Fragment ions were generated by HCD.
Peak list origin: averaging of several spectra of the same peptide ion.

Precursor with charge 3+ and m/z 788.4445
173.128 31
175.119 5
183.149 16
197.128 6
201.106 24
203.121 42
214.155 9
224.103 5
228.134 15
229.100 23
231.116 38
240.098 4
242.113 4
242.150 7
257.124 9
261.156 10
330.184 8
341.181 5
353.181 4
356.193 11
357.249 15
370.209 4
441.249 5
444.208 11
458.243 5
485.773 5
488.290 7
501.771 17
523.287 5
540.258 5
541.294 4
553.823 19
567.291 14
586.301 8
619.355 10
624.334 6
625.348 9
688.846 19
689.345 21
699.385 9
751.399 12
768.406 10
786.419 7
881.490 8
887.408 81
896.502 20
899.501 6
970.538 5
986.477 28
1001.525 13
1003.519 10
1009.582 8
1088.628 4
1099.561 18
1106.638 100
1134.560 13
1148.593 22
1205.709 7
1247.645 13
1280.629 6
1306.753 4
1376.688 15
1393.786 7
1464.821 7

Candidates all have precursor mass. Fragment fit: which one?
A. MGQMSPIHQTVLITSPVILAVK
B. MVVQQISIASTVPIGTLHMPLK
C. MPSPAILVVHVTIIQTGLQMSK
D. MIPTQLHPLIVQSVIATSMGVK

B, peptide MVVQQISIASTVPIGTLHMPLK. The counts of b and y ions that match are 0 for A, 19 for B, 2 for C and 0 for D.

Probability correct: 99%
Peak annotations:
m/z 203.121: a2
m/z 231.116: b2
m/z 330.184: b3
m/z 356.193: internal-VQQ
m/z 357.249: y3
m/z 370.209: internal-QQI
m/z 458.243: b4
m/z 488.290: y4
m/z 553.823: y10++
m/z 586.301: b5
m/z 619.355: internal-PIGTLH
m/z 625.348: y5
m/z 699.385: b6
m/z 768.406: b7-H2O
m/z 786.419: b7
m/z 881.490: b8-H2O
m/z 896.502: y8
m/z 899.501: b8
m/z 970.538: b9
m/z 1009.582: y9
m/z 1088.628: y10-H2O
m/z 1106.638: y10
m/z 1205.709: y11
m/z 1306.753: y12
m/z 1393.786: y13
m/z 1464.821: y14